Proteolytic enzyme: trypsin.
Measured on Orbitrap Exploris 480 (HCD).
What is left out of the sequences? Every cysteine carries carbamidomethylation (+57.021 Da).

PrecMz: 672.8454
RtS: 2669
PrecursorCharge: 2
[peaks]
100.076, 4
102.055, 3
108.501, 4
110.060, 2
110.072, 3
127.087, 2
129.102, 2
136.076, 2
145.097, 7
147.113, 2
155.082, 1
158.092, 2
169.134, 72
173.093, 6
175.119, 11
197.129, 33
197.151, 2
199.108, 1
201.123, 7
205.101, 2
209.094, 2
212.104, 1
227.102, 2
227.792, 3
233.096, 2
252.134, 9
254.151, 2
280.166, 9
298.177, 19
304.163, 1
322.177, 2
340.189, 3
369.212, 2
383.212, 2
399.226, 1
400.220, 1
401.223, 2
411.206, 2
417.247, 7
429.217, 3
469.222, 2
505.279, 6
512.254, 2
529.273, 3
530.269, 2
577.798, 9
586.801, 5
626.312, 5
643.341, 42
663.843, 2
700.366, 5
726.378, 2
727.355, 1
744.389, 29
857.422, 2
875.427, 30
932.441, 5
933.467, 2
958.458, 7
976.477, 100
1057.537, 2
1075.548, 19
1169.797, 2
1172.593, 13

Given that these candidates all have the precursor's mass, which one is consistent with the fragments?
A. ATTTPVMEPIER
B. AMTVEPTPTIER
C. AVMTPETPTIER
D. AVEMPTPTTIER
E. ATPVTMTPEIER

E.

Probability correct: 0.99
Identified fragments:
976.477 → y8
169.134 → internal PV-CO
643.341 → y5
197.129 → internal PV
875.427 → y7
744.389 → y6
298.177 → internal TPV
1075.548 → y9
1172.593 → y10
175.119 → y1
577.798 → y10-H2O^2
280.166 → internal TPV-H2O
252.134 → b3-H2O
417.247 → y3
201.123 → internal VT
958.458 → y8-H2O
145.097 → a2
173.093 → b2
586.801 → y10^2
626.312 → y5-NH3
429.217 → y7-H2O^2
102.055 → imm(E)
340.189 → internal PEI
529.273 → y9-H2O^2
205.101 → internal TM-CO
158.092 → y1-NH3
233.096 → internal TM
1057.537 → y9-H2O
530.269 → internal PVTMT
857.422 → y7-H2O
369.212 → b4
322.177 → internal PEI-H2O
726.378 → y6-H2O
227.102 → internal PE
663.843 → precursor-H2O^2
304.163 → y2
400.220 → y3-NH3
199.108 → internal TP
399.226 → internal TPVT
727.355 → y6-NH3
155.082 → b2-H2O